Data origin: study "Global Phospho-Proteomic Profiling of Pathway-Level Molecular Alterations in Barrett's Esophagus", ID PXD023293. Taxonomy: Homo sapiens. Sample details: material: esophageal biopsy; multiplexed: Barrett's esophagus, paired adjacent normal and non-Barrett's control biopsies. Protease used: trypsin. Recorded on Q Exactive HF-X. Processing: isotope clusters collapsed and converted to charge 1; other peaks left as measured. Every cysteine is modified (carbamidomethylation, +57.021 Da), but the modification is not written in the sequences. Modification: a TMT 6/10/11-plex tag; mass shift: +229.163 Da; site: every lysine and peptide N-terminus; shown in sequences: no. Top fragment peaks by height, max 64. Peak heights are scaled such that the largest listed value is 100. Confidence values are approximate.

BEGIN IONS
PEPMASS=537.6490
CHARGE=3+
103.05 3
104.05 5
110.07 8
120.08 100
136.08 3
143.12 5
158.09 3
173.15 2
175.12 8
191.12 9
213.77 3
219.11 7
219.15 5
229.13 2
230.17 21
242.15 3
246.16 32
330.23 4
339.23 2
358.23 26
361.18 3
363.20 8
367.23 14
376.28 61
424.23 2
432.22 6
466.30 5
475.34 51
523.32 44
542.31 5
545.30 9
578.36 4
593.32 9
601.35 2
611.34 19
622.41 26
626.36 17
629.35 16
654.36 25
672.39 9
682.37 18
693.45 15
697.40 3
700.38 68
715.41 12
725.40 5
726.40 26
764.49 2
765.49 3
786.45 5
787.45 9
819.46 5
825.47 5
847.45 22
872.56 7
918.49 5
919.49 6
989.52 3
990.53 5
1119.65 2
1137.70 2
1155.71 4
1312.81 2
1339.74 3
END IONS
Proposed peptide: QPSSAFAAFVK
P(correct): 99%
Modifications: only the fixed ones | Calculated monoisotopic mass: 1609.9234 Da | Precursor error: +1.1 ppm | Intensity explained: 60% | Cleavages seen: 9 of 10 | Source protein: Complement C3 (C3, P01024) | Neutral mass: 1609.925 Da | Stretches of unproven order: P2-S3
Peak identities:
- 120.08: imm. F
- 700.38: b5
- 376.28: y1
- 475.34: y2
- 622.41: y3
- 358.23: b1
- 847.45: b6
- 230.17: whole tag
- 611.34: b4-H2O
- 682.37: b5-H2O
- 629.35: b4
- 693.45: y4
- 672.39: a5
- 191.12: internal-AF-CO
- 219.11: internal-AF
- 542.31: b3
- 819.46: a6
- 918.49: b7
- 330.23: a1
- 989.52: b8
- 764.49: y5
- 601.35: a4